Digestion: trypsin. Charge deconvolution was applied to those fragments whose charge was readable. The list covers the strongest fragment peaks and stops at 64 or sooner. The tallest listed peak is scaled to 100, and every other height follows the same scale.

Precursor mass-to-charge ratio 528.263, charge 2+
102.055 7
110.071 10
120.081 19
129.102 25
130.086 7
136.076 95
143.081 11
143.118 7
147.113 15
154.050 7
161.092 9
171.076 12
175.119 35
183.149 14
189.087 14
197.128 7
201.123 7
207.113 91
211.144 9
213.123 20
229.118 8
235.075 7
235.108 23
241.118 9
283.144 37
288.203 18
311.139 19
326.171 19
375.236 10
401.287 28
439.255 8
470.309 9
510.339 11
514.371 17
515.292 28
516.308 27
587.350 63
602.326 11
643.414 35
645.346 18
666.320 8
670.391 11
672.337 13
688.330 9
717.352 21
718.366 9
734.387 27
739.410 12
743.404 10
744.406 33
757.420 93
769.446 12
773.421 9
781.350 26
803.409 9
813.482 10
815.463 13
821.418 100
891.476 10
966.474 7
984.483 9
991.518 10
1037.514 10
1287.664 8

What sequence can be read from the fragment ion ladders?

The precursor sits at m/z 528.263 with charge 2+, so the neutral mass is 1054.511 Da.

Stepping through the y ions from the C-terminus, beginning from water plus a proton (19.018):
y1 175.119: +156.101 = R
y2 288.203: +113.084 = L/I
y3 401.287: +113.084 = L/I
y? 587.350: +186.063 = a gap (could be W, or A + D, or E + G, in either order)
y? 734.387: +147.037 = M(+15.99)
y? 821.418: +87.031 = S
y? 984.483: +163.065 = Y
Gap between the last y ion and the whole peptide (MH+): 71.04 = A

So far the sequence reads AYSM[Oxidation]<gap 186.063>LLR, with masses in place of the unread parts. Read L as L or I.

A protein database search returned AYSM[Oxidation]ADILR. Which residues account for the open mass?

186.063: AD, 186.064 by calculation
The whole peptide comes to 1054.512 Da, against 1054.511 measured.

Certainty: 0.99
Annotated peaks:
| m/z | ion |
|---|---|
| 821.42 | y7 |
| 136.08 | imm. Y |
| 757.42 | y7-CH4SO |
| 207.11 | a2 |
| 587.35 | y5 |
| 175.12 | y1 |
| 401.29 | y3 |
| 734.39 | y6 |
| 235.11 | b2 |
| 288.20 | y2 |
| 670.39 | y6-CH4SO |
| 984.48 | y8 |
| 803.41 | y7-H2O |
| 229.12 | int DI |
| 235.08 | int SM[Oxidation] |
| 966.47 | y8-H2O |
| 201.12 | int DI-CO |